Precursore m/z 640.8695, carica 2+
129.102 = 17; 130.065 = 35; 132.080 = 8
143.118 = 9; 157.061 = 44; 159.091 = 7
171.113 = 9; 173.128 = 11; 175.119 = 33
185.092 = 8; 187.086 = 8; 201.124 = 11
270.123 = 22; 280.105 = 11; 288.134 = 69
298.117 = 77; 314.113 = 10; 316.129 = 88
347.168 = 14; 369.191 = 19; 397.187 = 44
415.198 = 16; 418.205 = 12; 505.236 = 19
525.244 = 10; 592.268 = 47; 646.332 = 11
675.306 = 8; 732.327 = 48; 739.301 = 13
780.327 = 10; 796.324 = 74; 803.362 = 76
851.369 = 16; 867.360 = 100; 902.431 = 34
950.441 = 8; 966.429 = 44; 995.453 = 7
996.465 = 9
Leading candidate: GGPVDLTLKQPR
Probability: 60%
Other possibilities: none of these, probability 40%
Identified fragments:
175.12,y1

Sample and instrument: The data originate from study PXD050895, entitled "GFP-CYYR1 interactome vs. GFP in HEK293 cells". Origin (species): Homo sapiens. Recorded for this sample: strain: HEK293; material: cell lysate; extract: GFP-Trap affinity pull-down. Cleaved with trypsin. MS instrument: Q Exactive HF-X | fragmentation: HCD.